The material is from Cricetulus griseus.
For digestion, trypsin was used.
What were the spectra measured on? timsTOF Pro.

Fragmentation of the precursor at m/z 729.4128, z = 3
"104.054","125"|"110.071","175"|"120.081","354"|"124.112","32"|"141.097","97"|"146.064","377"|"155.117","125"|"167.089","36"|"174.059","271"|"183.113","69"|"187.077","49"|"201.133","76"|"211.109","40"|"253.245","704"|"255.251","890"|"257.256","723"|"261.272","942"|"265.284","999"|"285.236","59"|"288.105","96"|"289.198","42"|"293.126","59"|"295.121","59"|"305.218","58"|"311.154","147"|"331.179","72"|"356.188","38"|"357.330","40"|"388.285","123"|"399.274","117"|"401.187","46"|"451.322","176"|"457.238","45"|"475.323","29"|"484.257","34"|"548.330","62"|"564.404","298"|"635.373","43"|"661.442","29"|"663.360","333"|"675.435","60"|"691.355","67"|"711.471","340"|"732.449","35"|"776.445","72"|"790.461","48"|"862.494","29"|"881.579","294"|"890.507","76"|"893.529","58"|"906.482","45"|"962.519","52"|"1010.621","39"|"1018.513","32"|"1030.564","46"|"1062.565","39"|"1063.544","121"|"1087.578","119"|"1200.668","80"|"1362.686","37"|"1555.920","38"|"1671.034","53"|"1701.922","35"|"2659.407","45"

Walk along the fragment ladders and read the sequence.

The uncharged mass of the precursor at m/z 729.4128 (3+) is 2185.217 Da.

y fragments, read from the C-terminus, starting with one water and one proton (19.018):
y1 451.322: +432.304 = K(+304.21)
y2 564.404: +113.082 = L/I
y3 711.471: +147.067 = F
y5 881.579: +170.108 = a mass that would fit A + V, or G + L/I
y6 1010.621: +129.042 = E
y? 1671.034: +660.413 = residues left unassigned
The whole peptide (MH+) lies 515.19 above the last y ion, matching residues left unassigned

Beginning at a proton (1.007), read the b ions from the N-terminus:
b1 174.059: +173.052 = M with the terminal +42.01
b2 288.105: +114.046 = N
b3 401.187: +113.082 = L/I
b? 1063.544: +662.357 = residues left unassigned
b? 1362.686: +299.142 = residues left unassigned

From b 401.187, y 1671.034 and the neutral mass: 115.01 = D
From b 1063.544, y 1671.034 and the neutral mass: 547.35 = a mass that would fit D + K(+304.21)
From b 1063.544, y 1010.621 and the neutral mass: 113.07 = L/I
From b 1362.686, y 881.579 and the neutral mass: 57.03 = G
From b 1362.686, y 711.471 and the neutral mass: 113.07 = L/I

The steps fix (ac)-MNLD<gap 547.35>LEGLFLK(tmtpro), where a mass stands for residues that they leave open. L is written for L/I.

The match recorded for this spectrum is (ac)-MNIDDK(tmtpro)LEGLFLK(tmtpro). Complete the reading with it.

547.35 Da is DK(tmtpro), whose residues add up to 547.329.
Whole peptide: calculated 2185.231 Da, measured 2185.217.

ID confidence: very strong, 99%
Ion assignments: 104.054: M immonium, 120.081: F immonium, 146.064: a1, 174.059: b1, 288.105: b2, 401.187: b3, 451.322: y1, 564.404: y2, 663.360: int(DDK(tmtpro)), 675.435: int(K(tmtpro)LE), 711.471: y3, 776.445: int(IDDK(tmtpro)), 790.461: int(DK(tmtpro)LE), 881.579: y5, 893.529: y10++, 1010.621: y6, 1063.544: b6, 1362.686: b9, 1671.034: y9